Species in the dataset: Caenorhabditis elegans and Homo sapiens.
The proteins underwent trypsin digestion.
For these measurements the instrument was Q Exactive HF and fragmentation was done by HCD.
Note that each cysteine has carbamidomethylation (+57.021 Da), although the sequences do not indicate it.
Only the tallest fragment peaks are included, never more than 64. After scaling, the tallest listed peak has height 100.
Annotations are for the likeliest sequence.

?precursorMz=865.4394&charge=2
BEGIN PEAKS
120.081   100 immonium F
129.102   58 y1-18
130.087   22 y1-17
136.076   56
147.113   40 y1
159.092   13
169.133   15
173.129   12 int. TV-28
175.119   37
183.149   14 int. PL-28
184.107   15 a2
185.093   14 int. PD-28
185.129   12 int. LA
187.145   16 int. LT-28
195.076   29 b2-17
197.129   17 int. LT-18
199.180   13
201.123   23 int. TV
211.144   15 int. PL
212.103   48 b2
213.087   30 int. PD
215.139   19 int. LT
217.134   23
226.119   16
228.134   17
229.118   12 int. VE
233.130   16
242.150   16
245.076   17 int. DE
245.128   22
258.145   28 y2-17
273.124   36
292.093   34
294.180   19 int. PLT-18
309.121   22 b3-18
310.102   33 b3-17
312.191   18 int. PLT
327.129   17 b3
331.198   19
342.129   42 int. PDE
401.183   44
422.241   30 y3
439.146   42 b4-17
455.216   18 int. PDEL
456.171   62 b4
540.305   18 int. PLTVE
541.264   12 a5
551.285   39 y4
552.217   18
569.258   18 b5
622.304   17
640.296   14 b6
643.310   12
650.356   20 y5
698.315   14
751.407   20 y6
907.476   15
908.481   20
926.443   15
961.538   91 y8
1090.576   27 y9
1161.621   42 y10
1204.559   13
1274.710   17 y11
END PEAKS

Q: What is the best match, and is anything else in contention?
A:
1. NPDELAEPLTVEFQK (99%)

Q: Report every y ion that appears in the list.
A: y1, y3, y4, y5, y6, y8, y9, y10 and y11.

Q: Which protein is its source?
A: Matrin-type domain-containing protein (prp-9, Q22469, Caenorhabditis elegans), residues 98 to 112.